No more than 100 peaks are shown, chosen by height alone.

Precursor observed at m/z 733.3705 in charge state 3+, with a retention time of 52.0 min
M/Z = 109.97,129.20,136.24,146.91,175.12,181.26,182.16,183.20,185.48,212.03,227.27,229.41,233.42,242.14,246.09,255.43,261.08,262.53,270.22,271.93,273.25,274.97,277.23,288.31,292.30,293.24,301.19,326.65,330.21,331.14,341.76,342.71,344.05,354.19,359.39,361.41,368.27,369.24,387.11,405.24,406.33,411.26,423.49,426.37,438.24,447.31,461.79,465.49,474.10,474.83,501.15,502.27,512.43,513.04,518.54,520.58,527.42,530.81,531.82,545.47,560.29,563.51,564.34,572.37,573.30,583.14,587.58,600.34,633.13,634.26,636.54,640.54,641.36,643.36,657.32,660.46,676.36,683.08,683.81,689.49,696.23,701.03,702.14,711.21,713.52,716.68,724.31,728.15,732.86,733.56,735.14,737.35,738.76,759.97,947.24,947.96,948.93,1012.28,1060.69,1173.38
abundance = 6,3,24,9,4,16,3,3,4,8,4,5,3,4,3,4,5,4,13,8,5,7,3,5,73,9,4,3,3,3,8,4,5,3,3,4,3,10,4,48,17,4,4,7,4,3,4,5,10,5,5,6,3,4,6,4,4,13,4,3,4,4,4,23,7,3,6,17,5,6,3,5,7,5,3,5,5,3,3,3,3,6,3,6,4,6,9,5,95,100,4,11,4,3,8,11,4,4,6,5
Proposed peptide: SSLATMAHAQSLVEAQPNVDK as its M+1 isotope - 90%
Bond coverage: 3 of 20
Organism: Mus musculus
Precursor neutral mass: 2197.090 Da (M+1 peak)
Explained peaks:
109.97 → imm H
146.91 → y1 or a2
175.12 → b2
181.26 → y3^2+
270.22 → b3-H2O
572.37 → y5
634.26 → a7

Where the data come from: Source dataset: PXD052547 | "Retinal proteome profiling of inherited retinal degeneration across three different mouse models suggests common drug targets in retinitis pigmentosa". The specimen is from Mus musculus. Sample conditions: material: retina; genotype: RhoP23H/WT heterozygous; health: retinitis pigmentosa model (autosomal dominant). Peptides were generated by digestion with trypsin. Acquisition: HCD on Orbitrap Fusion Lumos. Fragment masses are of low resolution, good to about 0.5 m/z.